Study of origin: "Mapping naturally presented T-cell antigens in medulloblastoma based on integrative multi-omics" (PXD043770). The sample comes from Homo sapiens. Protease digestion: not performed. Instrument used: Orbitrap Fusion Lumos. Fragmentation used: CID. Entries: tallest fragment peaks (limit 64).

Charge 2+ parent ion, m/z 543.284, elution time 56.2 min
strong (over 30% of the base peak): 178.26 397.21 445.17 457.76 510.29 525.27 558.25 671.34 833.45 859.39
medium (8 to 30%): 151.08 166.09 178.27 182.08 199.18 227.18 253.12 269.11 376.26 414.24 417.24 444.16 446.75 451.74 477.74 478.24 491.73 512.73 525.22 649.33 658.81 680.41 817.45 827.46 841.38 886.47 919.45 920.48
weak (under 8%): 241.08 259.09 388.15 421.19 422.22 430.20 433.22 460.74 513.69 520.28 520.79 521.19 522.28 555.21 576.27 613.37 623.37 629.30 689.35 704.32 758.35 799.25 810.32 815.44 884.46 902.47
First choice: ILTERGYSF 99%
Mods: none; Chemical formula: C50H76N12O15; Calculated mass: 1084.5553 Da; Matched intensity: 28%; Backbone bonds with an ion: 6 of 8
What each peak is: 166.09 [y1+], 253.12 [y2+], 629.30 [y5+], 758.35 [y6+], 859.39 [y7+], 430.20 [y7++], 227.18 [b2+], 613.37 [b5+], 833.45 [b7+], 920.48 [b8+], 460.74 [b8++], 841.38 [y7-H2O+], 421.19 [y7-H2O++], 477.74 [y8-H2O++], 815.44 [b7-H2O+], 902.47 [b8-H2O+], 451.74 [b8-H2O++], 199.18 [a2+]
Likely also present: EEFGIIKSY, charge 2, m/z 543.28; its peaks: 182.08 [y1+], 259.09 [b2+], 269.11 [y2+], 397.21 [y3+], 510.29 [y4+], 576.27 [b5+], 623.37 [y5+], 689.35 [b6+], 817.45 [b7+], 827.46 [y7+]